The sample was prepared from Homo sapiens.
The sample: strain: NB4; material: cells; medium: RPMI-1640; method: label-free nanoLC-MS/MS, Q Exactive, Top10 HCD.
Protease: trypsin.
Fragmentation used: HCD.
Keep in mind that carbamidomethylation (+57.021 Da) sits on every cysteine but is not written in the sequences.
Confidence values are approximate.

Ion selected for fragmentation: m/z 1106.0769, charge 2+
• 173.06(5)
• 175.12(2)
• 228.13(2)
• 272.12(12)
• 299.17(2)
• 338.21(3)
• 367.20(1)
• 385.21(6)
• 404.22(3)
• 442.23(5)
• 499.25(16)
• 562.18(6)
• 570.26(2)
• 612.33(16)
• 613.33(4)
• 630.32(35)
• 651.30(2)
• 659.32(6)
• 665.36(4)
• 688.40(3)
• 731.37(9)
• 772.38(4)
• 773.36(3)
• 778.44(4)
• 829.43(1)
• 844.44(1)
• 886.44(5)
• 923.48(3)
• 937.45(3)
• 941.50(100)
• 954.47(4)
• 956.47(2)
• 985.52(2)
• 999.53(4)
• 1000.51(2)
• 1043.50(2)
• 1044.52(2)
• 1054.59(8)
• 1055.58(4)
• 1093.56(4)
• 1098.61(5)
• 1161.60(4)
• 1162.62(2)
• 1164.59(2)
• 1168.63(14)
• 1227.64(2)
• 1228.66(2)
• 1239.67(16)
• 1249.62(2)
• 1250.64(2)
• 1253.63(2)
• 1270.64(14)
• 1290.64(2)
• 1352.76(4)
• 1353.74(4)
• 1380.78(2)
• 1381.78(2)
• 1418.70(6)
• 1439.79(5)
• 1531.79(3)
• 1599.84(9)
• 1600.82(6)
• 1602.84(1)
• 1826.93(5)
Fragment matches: y_1+ = 175.12, y_3+ = 404.22, y_5+ = 630.32, y_6+ = 731.37, y_7+ = 844.44, y_8+ = 941.50, y_9+ = 1054.59, y_10+ = 1168.63, y_11+ = 1239.67, y_12+ = 1352.76, y_13+ = 1439.79, y_17+ = 1826.93, b_1+ = 173.06, b_2+ = 272.12, b_3+ = 385.21, b_4+ = 442.23, b_5+ = 499.25, b_6+ = 612.33, b_10+ = 1043.50, b_12+ = 1270.64, y_8-H2O+ = 923.48, b_3-H2O+ = 367.20, b_9-H2O+ = 954.47, b_12-NH3+ = 1253.63, int. NI = 228.13, int. LAN = 299.17
First choice: (+43.01)-EVIGGLCSLANIPLTPETQR (0.99)
Modifications: carbamylation on the N-terminus; Chemical formula: C94H159N27O32S; Precursor error: +1.2 ppm; Share of listed intensity explained: 70%; Bond coverage: 17 of 19; From protein: Transcription factor AP-4 (TFAP4, Q01664); Position in protein: 23-42; Measured neutral mass: 2210.139 Da; Order not fixed by the main ion series: P16-E17, T18-Q19